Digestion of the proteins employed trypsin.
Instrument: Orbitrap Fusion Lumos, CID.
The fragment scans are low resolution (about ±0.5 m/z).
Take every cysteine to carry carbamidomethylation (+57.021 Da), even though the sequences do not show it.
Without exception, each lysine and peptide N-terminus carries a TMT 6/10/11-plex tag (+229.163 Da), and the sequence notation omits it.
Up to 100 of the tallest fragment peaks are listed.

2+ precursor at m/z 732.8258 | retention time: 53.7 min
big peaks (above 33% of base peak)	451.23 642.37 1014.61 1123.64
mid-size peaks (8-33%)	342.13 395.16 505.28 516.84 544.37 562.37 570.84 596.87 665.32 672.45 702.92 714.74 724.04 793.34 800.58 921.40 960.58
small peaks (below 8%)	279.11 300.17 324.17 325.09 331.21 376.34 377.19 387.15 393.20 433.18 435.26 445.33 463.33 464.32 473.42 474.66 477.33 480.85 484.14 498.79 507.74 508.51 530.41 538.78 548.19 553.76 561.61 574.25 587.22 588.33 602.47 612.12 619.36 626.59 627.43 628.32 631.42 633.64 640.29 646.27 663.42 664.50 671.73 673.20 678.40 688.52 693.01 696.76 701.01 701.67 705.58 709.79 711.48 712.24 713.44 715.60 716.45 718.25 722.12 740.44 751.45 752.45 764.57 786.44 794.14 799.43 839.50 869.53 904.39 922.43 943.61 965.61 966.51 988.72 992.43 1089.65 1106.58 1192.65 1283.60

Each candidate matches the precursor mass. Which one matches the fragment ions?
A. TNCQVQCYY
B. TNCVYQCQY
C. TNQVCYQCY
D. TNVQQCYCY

Candidate D.

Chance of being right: 99%
Fragment ions: 342.13 y2, 505.28 y3, 665.32 y4, 793.34 y5, 921.40 y6, 331.21 b1, 544.37 b3, 672.45 b4, 800.58 b5, 960.58 b6, 1123.64 b7, 324.17 y2-H2O, 724.04 precursor-H2O++, 794.14 y5 13C, 922.43 y6 13C